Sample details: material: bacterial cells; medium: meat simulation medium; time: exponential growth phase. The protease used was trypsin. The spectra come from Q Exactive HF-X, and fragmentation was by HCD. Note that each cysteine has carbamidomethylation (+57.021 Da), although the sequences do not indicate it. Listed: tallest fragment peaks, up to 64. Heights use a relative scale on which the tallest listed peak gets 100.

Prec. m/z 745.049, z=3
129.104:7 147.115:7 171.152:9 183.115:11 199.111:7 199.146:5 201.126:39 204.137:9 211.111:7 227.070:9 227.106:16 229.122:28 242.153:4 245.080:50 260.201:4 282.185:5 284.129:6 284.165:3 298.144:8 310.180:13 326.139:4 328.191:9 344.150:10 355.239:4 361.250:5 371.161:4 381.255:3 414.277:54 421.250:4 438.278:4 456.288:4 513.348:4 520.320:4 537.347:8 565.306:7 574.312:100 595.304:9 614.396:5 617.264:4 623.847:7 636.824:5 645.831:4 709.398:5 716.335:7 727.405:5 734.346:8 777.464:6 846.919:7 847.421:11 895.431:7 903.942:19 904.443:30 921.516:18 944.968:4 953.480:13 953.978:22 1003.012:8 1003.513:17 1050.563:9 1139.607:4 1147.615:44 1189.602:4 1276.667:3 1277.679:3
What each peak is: 147.115: y1, 260.201: y2, 361.250: y3, 709.398: y6, 1139.607: y10, 1276.667: y11, 846.919: y15^2+, 903.942: y16^2+, 953.480: y17^2+, 1003.012: y18^2+, 229.122: b2, 328.191: b3, 129.104: y1-H2O, 895.431: y16-NH3^2+, 944.968: y17-NH3^2+, 211.111: b2-H2O, 310.180: b3-H2O, 201.126: a2, 847.421: y15^2+ iso1, 904.443: y16^2+ iso1, 953.978: y17^2+ iso1, 1003.513: y18^2+ iso1, 1277.679: y11 iso1
Proposed peptide: EVVVNSEEAHDTTLANYTIK (secure, 99%)
Theoretical neutral mass: 2232.0910 Da; Backbone bonds with an ion: 10 of 19; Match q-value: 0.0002
Apparently also in the isolation window: EDVPEGSYTVPLGK/2 at m/z 745.88, with 204.137: y2, 245.080: b2, 344.150: b3, 414.277: y4, 513.348: y5, 614.396: y6, 777.464: y7, 921.516: y9, 1050.563: y10, 1147.615: y11